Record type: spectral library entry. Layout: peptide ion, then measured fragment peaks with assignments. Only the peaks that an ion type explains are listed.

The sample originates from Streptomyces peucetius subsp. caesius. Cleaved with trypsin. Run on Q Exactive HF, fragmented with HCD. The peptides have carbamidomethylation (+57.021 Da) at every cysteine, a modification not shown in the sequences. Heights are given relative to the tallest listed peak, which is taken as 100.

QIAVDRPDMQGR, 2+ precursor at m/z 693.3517
175.119 19 y(1)
185.128 20 int(IA)
214.155 36 a(2)
224.139 12 b(2)-H2O
242.150 12 b(2)
313.187 16 b(3)
369.188 10 int(DRP)
430.212 56 y(7)++
491.238 91 y(4)
684.345 75 prec-H2O++
684.841 100 prec-NH3++
703.321 27 y(6)
878.436 18 b(8)-NH3
895.461 43 b(8)
957.427 18 y(8)-NH3
1056.490 12 y(9)-NH3
1127.520 19 y(10)-NH3
Confidence in the match: 0.99